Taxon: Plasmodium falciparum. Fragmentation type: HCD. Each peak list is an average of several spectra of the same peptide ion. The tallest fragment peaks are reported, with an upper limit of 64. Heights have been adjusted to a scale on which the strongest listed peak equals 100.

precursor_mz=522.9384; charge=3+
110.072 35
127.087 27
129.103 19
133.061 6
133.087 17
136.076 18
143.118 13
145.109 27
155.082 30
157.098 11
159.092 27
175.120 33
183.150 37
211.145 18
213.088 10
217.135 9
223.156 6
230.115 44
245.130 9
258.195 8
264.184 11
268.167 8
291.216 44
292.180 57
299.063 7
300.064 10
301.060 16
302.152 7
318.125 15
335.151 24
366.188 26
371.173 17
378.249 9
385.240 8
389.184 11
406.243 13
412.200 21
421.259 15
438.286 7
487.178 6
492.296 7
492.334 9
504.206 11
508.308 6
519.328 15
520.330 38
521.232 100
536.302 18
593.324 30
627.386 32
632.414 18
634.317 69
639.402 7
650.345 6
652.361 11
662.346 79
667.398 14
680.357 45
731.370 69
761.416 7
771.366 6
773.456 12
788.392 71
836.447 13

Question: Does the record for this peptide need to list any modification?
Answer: Yes. Reportable: an iTRAQ 4-plex tag on the N-terminus and carbamidomethylation on C11.

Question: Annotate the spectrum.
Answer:
  175.120 y1 +R
  335.151 y2 +C(cam)
  521.232 y3 +W
  634.317 y4 +L
  731.370 y5 +P
  366.188 y5++
  788.392 y6 +G
  292.180 b1 +(itraq4)-F
  536.302 b3 +PF
  593.324 b4 +G
  680.357 b5 +S
  836.447 b7 +VG
  318.125 y2-NH3
  504.206 y3-NH3
  771.366 y6-NH3
  662.346 b5-H2O
  761.416 b6-H2O
  264.184 a1
  508.308 a3
  652.361 a5
  127.087 internal GP-CO
  129.103 internal VG-CO
  155.082 internal GP
  157.098 internal VG
  183.150 internal PL-CO
  211.145 internal PL
  217.135 internal PF-CO
  245.130 internal PF
  268.167 internal GPL
  302.152 internal PFG
  389.184 internal PFGS
  159.092 imm. W
  145.109 whole tag

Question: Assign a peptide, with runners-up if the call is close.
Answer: (itraq4)-FPFGSVGPLWC(cam)R (0.99)

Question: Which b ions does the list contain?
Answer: b1, b3, b4, b5 and b7.

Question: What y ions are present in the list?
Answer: y1, y2, y3, y4, y5 and y6.

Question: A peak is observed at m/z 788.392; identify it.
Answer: m/z 788.392: y6, the last 6 residues (GPLWCR), charge 1+.